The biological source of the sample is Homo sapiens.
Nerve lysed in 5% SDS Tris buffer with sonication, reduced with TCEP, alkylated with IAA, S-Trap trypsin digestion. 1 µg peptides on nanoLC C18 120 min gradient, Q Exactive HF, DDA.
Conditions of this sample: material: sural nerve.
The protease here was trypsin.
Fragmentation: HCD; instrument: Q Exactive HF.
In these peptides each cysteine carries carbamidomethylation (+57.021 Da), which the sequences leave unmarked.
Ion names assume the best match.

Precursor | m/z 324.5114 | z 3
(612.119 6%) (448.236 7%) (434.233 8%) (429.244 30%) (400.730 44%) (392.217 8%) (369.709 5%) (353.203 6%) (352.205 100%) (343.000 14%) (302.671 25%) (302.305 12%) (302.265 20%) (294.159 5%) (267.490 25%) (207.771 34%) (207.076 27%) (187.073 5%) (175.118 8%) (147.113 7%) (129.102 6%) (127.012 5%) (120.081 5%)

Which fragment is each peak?
175.12 -> y1 +R, 448.24 -> y3 +LC, 302.67 -> y4++ +R, 352.21 -> y5++ +V, 400.73 -> y6++ +P, 267.49 -> y6+++, 429.24 -> y7++ +G, 294.16 -> y4-NH3++, 392.22 -> y6-NH3++

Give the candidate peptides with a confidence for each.
NGPVRLCR
Estimated probability: 99%
Not ruled out: n/a